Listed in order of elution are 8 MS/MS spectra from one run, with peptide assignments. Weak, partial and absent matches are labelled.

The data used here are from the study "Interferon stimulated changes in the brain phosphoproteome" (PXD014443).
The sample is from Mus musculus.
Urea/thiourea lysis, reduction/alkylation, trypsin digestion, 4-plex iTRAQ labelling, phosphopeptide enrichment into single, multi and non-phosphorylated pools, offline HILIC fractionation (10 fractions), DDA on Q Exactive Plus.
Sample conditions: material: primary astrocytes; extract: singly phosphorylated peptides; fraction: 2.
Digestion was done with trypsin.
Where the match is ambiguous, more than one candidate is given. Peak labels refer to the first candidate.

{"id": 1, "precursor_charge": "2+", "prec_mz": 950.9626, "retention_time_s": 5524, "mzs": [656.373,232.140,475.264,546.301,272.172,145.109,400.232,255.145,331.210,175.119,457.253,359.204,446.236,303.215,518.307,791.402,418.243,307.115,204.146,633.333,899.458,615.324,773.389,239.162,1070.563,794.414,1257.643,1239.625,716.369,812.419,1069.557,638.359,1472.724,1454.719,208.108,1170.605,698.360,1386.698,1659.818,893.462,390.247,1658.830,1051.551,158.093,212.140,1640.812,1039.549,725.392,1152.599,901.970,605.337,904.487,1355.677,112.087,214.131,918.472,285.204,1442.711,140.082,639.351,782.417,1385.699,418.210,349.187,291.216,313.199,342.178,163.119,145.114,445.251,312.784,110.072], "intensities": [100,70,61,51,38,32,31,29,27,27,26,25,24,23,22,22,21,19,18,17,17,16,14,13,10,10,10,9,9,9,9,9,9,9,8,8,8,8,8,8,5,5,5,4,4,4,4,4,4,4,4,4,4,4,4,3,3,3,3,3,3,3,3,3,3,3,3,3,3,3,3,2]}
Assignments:
175.119	y1
272.172	y2
359.204	y3
446.236	y4
656.373	y6
232.140	b1
331.210	b2
418.243	b3
475.264	b4
546.301	b5
633.333	b6
791.402	b8
904.487	b9
158.093	y1-NH3
255.145	y2-NH3
342.178	y3-NH3
638.359	y6-H2O
639.351	y6-NH3
725.392	y7-H3PO4
899.458	y9-H3PO4
1069.557	y11-H3PO4
1170.605	y12-H3PO4
1257.643	y13-H3PO4
1385.699	y15-H3PO4
1472.724	y16-H3PO4
313.199	b2-H2O
400.232	b3-H2O
457.253	b4-H2O
615.324	b6-H2O
716.369	b7-H2O
773.389	b8-H2O
204.146	a1
303.215	a2
390.247	a3
518.307	a5
605.337	a6
901.970	precursor-H3PO4 2+
112.087	immonium R-NH3
145.109	tag ion
1070.563	y11-H3PO4 M+1
Likeliest peptide: [+144.1021]-SVSGASTGLSSS[+79.9663]PLSSPR
Conf.: 0.95

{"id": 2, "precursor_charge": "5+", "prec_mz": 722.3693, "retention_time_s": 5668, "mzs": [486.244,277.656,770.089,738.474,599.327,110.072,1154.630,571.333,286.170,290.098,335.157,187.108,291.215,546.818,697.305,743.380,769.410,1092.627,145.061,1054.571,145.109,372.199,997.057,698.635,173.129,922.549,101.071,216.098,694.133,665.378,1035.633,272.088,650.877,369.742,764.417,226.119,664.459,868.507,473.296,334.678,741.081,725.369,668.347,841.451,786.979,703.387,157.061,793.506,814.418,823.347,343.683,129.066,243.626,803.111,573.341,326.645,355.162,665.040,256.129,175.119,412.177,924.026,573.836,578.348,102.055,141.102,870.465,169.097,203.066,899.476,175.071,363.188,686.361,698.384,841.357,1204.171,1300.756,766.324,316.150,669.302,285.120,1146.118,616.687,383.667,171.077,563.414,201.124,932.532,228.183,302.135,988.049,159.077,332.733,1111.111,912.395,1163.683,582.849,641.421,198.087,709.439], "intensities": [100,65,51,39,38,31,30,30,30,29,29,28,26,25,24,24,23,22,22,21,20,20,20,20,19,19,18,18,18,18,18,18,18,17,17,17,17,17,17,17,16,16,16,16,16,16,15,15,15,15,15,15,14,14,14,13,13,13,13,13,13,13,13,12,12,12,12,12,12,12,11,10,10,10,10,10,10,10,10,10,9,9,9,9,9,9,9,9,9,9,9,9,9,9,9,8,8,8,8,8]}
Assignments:
291.215	y1
563.414	y2
664.459	y3
332.733	y3 2+
793.506	y4
922.549	y5
1035.633	y6
1163.683	y7
1300.756	y8
650.877	y8 2+
786.979	y9 2+
868.507	y10 2+
932.532	y11 2+
997.057	y12 2+
665.040	y12 3+
1054.571	y13 2+
703.387	y13 3+
1111.111	y14 2+
741.081	y14 3+
1154.630	y15 2+
770.089	y15 3+
1204.171	y16 2+
803.111	y16 3+
841.451	y17 3+
870.465	y18 3+
899.476	y19 3+
697.305	b5
841.357	b7
912.395	b8
573.341	y7-H2O 2+
573.836	y7-NH3 2+
924.026	y11-NH3 2+
988.049	y12-H2O 2+
1146.118	y15-NH3 2+
372.199	b3-H3PO4
486.244	b4-H3PO4
599.327	b5-H3PO4
686.361	b6-H3PO4
766.324	b6-H2O
743.380	b7-H3PO4
823.347	b7-H2O
814.418	b8-H3PO4
129.066	GA internal
145.061	SG internal
157.061	SS-H2O internal
159.077	AS internal
169.097	VS-H2O internal
173.129	IS-CO internal
175.071	SS internal
187.108	VS internal
198.087	SGA-H2O internal
201.124	IS internal
203.066	SD internal
216.098	SGA internal
272.088	SSD-H2O internal
290.098	SSD internal
302.135	SDV internal
316.150	SLD internal
101.071	immonium Q
102.055	immonium E
110.072	immonium H
145.109	tag ion
665.378	y12 3+ M+1
Likeliest peptide: [+144.1021]-TGS[+79.9663]NISGASSDVSLDEQYK[+144.1021]HQLEETK[+144.1021]K[+144.1021]
Conf.: 0.90
Other possibilities: [+144.1021]-T[+79.9663]GSNISGASSDVSLDEQYK[+144.1021]HQLEETK[+144.1021]K[+144.1021], 0.10
The doubt is over which residue is modified.

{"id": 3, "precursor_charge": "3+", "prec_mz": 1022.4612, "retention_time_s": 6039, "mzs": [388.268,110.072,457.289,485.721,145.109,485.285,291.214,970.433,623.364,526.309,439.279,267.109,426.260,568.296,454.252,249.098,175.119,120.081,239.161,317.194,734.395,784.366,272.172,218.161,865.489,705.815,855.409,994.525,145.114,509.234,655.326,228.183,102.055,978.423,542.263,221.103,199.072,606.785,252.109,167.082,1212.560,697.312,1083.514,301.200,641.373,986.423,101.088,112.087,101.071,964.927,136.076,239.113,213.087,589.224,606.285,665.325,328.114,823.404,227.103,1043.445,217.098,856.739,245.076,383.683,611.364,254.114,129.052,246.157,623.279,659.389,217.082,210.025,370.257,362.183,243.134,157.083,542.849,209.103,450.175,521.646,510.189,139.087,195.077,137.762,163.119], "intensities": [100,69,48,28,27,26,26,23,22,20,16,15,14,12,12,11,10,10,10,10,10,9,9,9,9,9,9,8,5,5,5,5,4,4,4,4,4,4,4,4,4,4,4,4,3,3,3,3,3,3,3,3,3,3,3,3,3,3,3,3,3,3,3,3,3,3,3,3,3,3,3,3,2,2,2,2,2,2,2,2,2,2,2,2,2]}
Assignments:
291.214	y1
388.268	y2
246.157	b1
317.194	b2
454.252	b3
568.296	b4
655.326	b5
784.366	b6
855.409	b7
970.433	b8
485.721	b8 2+
1083.514	b9
542.263	b9 2+
1212.560	b10
606.785	b10 2+
978.423	b16 2+
370.257	y2-H2O
457.289	y3-H3PO4
641.373	y5-H3PO4
383.683	b6-H2O 2+
705.815	b12-H2O 2+
218.161	a1
426.260	a3
199.072	SE-H2O internal
209.103	AH internal
217.082	SE internal
227.103	EP internal
239.113	EH-CO internal
243.134	LE internal
249.098	EH-H2O internal
252.109	HN internal
267.109	EH internal
509.234	EHEL internal
102.055	immonium E
110.072	immonium H
120.081	immonium F
145.109	tag ion
Likeliest peptide: [+144.1021]-TAHNSEADLEESFNEHELEPSS[+79.9663]PK[+144.1021]
Conf.: 0.90
Other possibilities: [+144.1021]-TAHNSEADLEES[+79.9663]FNEHELEPSSPK[+144.1021], 0.05
The doubt is over which residue is modified.

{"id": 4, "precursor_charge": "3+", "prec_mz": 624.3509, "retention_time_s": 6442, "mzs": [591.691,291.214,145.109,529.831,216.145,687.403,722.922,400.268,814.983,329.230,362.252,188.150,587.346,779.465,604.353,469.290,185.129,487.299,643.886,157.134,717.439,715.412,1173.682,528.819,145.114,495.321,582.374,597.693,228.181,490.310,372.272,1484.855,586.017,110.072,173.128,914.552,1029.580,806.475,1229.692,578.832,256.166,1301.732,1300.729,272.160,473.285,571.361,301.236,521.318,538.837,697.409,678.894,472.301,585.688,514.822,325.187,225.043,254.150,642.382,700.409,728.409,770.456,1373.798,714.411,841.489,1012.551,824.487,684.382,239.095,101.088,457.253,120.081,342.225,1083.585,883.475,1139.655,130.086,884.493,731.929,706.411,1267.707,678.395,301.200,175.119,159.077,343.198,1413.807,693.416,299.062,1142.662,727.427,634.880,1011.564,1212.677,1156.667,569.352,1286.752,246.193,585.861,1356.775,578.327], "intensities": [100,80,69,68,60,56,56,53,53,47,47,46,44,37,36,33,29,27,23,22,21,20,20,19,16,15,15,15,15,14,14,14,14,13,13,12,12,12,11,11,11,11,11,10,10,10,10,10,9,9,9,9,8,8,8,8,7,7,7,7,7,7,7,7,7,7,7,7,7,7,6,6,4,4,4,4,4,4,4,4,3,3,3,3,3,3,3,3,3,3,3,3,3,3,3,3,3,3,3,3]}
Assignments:
291.214	y1
362.252	y2
490.310	y3
604.353	y4
717.439	y5
495.321	y6 2+
216.145	b1
329.230	b2
400.268	b3
487.299	b4
715.412	b6
472.301	y3-H2O
473.285	y3-NH3
700.409	y5-NH3
529.831	y7-H3PO4 2+
1173.682	y8-H3PO4
587.346	y8-H3PO4 2+
643.886	y9-H3PO4 2+
1373.798	y10-H3PO4
687.403	y10-H3PO4 2+
722.922	y11-H3PO4 2+
779.465	y12-H3PO4 2+
469.290	b4-H2O
582.374	b5-H2O
528.819	b8-H3PO4 2+
642.382	b10-H3PO4 2+
706.411	b11-H3PO4 2+
188.150	a1
301.236	a2
372.272	a3
591.691	precursor-H3PO4 3+
157.134	LA-CO internal
159.077	AS internal
185.129	LA internal
254.150	LAS-H2O internal
272.160	LAS internal
145.109	tag ion
Likeliest peptide: [+144.1021]-ALASIDS[+79.9663]K[+144.1021]LNQAK[+144.1021]
Conf.: 0.99

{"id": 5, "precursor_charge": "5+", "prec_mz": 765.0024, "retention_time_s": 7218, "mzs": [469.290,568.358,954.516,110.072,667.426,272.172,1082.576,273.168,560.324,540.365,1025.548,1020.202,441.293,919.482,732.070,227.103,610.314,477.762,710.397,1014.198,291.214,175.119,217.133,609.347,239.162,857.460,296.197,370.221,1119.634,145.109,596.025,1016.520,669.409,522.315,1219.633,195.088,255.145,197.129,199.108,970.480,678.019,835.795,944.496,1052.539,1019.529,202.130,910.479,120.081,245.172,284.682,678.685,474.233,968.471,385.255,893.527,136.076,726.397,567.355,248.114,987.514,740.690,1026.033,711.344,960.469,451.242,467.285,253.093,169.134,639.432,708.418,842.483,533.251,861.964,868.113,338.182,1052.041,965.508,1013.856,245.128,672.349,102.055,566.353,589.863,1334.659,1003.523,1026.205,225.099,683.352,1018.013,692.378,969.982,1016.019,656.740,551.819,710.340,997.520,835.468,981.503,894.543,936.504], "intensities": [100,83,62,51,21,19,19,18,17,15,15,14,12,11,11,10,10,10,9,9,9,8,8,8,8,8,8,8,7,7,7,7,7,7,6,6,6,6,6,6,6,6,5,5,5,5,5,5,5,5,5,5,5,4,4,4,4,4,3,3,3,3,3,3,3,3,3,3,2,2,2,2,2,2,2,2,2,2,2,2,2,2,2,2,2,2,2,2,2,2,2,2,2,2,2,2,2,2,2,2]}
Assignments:
175.119	y1
272.172	y2
385.255	y3
522.315	y4
609.347	y5
710.397	y6
857.460	y7
954.516	y8
477.762	y8 2+
1025.548	y9
1082.576	y10
1219.633	y11
1334.659	y12
202.130	b1
273.168	b2
370.221	b3
469.290	b4
568.358	b5
667.426	b6
893.527	b8
255.145	y2-NH3
692.378	y6-H2O
936.504	y8-H2O
960.469	y17-H2O 2+
245.172	a2
441.293	a4
540.365	a5
639.432	a6
169.134	PV-CO internal
195.088	HG internal
197.129	PV internal
199.108	PE-CO internal
217.133	PF-CO internal
225.099	SH internal
227.103	PE internal
245.128	PF internal
253.093	DH internal
296.197	PVV internal
338.182	SHL internal
669.409	PELGK[+144.1021] internal
683.352	PFTSHL internal
102.055	immonium E
110.072	immonium H
120.081	immonium F
136.076	immonium Y
145.109	tag ion
Likeliest peptide: [+144.1021]-GAPVVVPELGK[+144.1021]PRQS[+79.9663]PLTYEDHGAPFTSHLPR
Conf.: 0.55
Other possibilities: [+144.1021]-GAPVVVPELGK[+144.1021]PRQSPLT[+79.9663]YEDHGAPFTSHLPR, 0.35; [+144.1021]-GAPVVVPELGK[+144.1021]PRQSPLTY[+79.9663]EDHGAPFTSHLPR, 0.05
The doubt is over which residue is modified.

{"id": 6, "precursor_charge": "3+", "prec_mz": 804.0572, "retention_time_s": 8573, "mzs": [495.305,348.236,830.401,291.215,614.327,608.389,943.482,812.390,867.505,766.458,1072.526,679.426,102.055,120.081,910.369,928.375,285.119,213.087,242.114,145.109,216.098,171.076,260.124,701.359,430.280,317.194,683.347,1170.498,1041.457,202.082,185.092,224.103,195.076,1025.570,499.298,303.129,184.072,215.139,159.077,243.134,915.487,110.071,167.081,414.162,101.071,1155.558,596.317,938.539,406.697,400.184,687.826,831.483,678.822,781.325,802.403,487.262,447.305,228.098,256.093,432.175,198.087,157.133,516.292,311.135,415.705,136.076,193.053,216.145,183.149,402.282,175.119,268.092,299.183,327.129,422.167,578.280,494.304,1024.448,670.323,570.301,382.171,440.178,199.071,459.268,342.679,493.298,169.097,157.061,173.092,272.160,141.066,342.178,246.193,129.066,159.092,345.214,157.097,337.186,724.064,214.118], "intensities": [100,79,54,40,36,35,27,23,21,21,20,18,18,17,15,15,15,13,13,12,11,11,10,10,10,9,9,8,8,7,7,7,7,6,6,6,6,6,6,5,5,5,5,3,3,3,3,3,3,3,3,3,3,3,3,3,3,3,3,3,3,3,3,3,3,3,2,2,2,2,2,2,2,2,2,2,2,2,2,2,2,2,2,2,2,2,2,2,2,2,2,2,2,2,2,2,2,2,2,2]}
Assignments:
291.215	y1
348.236	y2
495.305	y3
608.389	y4
679.426	y5
766.458	y6
867.505	y7
938.539	y8
1025.570	y9
216.145	b1
317.194	b2
430.280	b3
928.375	b7
1041.457	b8
1170.498	b9
299.183	b2-H2O
499.298	b4-H3PO4
614.327	b5-H3PO4
701.359	b6-H3PO4
781.325	b6-H2O
830.401	b7-H3PO4
910.369	b7-H2O
943.482	b8-H3PO4
1072.526	b9-H3PO4
402.282	a3
141.066	SA-H2O internal
159.077	SA internal
173.092	AT internal
184.072	NS-H2O internal
198.087	TN-H2O internal
202.082	NS internal
215.139	TL internal
216.098	TN internal
242.114	SAT-H2O internal
243.134	EI internal
260.124	SAT internal
272.160	SAI internal
285.119	TNS-H2O internal
303.129	TNS internal
432.175	ETNS internal
102.055	immonium E
120.081	immonium F
145.109	tag ion
Likeliest peptide: [+144.1021]-ATLS[+79.9663]DSEIETNSATSAIFGK[+144.1021]
Conf.: 0.99

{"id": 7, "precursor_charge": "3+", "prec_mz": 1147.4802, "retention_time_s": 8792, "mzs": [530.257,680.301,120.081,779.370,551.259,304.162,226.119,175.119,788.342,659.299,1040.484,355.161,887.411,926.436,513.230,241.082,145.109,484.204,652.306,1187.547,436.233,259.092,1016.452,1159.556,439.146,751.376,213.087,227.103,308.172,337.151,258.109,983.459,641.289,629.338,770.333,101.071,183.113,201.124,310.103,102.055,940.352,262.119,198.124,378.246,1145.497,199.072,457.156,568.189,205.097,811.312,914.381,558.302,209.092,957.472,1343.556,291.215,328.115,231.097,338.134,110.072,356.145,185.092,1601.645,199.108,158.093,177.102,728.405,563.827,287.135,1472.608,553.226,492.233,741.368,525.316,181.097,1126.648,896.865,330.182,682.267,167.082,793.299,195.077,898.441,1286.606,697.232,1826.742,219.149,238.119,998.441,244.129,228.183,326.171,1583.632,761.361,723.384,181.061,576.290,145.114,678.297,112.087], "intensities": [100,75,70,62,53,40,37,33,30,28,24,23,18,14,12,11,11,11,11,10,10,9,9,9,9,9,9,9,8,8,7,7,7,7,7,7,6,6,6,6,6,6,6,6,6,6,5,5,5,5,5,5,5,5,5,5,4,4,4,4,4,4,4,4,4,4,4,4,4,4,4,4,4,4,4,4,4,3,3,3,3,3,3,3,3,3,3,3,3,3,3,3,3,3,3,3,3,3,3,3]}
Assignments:
175.119	y1
304.162	y2
530.257	y4
659.299	y5
788.342	y6
887.411	y7
1016.452	y8
1145.497	y9
308.172	b1
436.233	b2
551.259	b3
680.301	b4
779.370	b5
926.436	b6
983.459	b7
1040.484	b8
1187.547	b9
1286.606	b10
158.093	y1-NH3
287.135	y2-NH3
513.230	y4-NH3
641.289	y5-H2O
770.333	y6-H2O
998.441	y8-H2O
1343.556	y11-H3PO4
1472.608	y12-H3PO4
1601.645	y13-H3PO4
1826.742	y15-H3PO4
761.361	b5-H2O
652.306	a4
751.376	a5
898.441	a6
1159.556	a9
177.102	FG-CO internal
183.113	VT-H2O internal
198.124	PQ-CO internal
199.108	EP-CO internal
201.124	VT internal
205.097	FG internal
209.092	EP-H2O internal
213.087	TE-H2O internal
226.119	PQ internal
227.103	EP internal
231.097	TE internal
241.082	EE-H2O internal
258.109	QE internal
259.092	EE internal
262.119	FGG internal
337.151	EPQ-H2O internal
338.134	EEP-H2O internal
355.161	EPQ internal
356.145	EEP internal
484.204	EPQE internal
101.071	immonium Q
102.055	immonium E
112.087	immonium R-NH3
120.081	immonium F
145.109	tag ion
Likeliest peptide: [+144.1021]-YQDEVFGGFVTEPQEES[+79.9663]EEEVEEPEER
Conf.: 0.98

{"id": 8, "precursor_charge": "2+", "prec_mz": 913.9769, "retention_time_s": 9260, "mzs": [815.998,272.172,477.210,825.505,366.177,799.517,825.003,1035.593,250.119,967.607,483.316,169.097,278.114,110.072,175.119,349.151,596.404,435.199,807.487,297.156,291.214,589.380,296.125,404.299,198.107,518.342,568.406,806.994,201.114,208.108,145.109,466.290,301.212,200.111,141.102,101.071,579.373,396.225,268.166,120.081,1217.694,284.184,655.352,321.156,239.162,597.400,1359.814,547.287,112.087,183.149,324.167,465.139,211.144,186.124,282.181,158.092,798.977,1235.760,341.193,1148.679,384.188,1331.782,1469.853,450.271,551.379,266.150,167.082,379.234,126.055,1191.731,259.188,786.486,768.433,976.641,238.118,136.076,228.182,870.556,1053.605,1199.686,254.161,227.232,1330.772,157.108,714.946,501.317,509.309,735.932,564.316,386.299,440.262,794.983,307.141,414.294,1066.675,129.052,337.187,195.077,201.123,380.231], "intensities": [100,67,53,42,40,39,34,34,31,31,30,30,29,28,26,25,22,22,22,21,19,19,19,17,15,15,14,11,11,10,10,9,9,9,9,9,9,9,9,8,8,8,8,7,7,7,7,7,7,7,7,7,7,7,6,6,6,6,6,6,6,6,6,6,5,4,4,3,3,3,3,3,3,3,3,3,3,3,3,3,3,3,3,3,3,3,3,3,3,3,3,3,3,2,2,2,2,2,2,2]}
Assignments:
291.214	y1
404.299	y2
518.342	y3
589.380	y4
799.517	y6
870.556	y7
967.607	y8
1066.675	y9
465.139	b4
501.317	y3-NH3
296.125	b3-H3PO4
101.071	immonium Q
145.109	tag ion
Likeliest peptide: [+42.0106]-SS[+79.9663]PAQPAVPAPLANLK[+144.1021]
Conf.: 0.60
Other possibilities: [+42.0106]-S[+79.9663]SPAQPAVPAPLANLK[+144.1021], 0.30
The doubt is over which residue is modified.